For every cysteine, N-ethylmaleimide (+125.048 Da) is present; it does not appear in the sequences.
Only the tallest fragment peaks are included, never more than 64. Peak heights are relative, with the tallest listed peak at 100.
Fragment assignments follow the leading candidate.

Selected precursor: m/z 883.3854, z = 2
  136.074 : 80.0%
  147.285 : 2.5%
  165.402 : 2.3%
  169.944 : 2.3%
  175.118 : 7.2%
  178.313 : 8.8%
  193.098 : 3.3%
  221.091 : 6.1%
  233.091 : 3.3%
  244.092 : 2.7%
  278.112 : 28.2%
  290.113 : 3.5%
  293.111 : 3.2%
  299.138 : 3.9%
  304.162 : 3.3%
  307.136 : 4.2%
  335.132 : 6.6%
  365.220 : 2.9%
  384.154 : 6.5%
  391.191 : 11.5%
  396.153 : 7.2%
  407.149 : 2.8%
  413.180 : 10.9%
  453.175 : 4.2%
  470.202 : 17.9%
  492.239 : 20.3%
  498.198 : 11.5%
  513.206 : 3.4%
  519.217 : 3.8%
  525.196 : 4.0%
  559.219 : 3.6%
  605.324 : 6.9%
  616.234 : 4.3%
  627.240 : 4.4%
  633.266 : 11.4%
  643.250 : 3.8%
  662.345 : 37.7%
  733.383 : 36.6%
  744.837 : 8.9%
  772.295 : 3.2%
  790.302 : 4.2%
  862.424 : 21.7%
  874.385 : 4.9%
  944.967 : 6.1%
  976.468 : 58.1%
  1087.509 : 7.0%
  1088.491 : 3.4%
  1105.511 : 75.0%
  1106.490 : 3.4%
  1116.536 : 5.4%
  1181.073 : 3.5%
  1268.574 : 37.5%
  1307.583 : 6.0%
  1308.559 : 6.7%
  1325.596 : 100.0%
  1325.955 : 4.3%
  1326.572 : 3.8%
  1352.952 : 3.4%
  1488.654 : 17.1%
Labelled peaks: y(1) +R (175.118), y(2) +E (304.162), y(3) +S (391.191), y(4) +T (492.239), y(5) +L (605.324), y(6) +G (662.345), y(7) +A (733.383), y(8) +E (862.424), y(9) +N (976.468), y(10) +E (1105.511), y(11) +Y (1268.574), y(12) +G (1325.596), y(13) +Y (1488.654), y(13)²⁺ (744.837), b(3) +GGY (278.112), b(5) +YG (498.198), b(7) +YE (790.302), y(10)-H2O (1087.509), y(10)-NH3 (1088.491), y(12)-H2O (1307.583), y(12)-NH3 (1308.559), b(6)-H2O (643.250), b(7)-H2O (772.295), a(5) (470.202), prec-H2O²⁺ (874.385), int. GY-CO (193.098), int. GY (221.091), int. EN (244.092), int. YE (293.111), int. GYY (384.154), Y immonium (136.074)
Sequence: GGYYGYENEAGLTSER - very high, 99%
Mods: none; Chemical formula: C76H108N20O29; Theoretical neutral mass: 1764.7591 Da; Share of listed intensity explained: 83%; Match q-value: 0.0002; Observed mass: 1764.756 Da

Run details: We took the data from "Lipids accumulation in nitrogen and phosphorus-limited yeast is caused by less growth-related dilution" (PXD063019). Species listed for the study: Yarrowia lipolytica and Rhodotorula toruloides. The study tests whether lipid accumulation in nitrogen- or phosphorus-limited oleaginous yeasts comes from higher lipid biosynthetic flux or from less dilution by growth, using 13C-glucose tracing and quantitative proteomics in Rhodotorula toruloides and Yarrowia lipolytica. These runs are label-free, absolute-quantification proteomics of R. toruloides lysate spiked with the UPS2 standard and fractionated by reverse-phase HPLC. Sample conditions: strain: IFO0880; material: cells; method: label-free data-dependent acquisition, Orbitrap Fusion Lumos. Enzymatic digestion was performed using trypsin. Precursors were fragmented using HCD.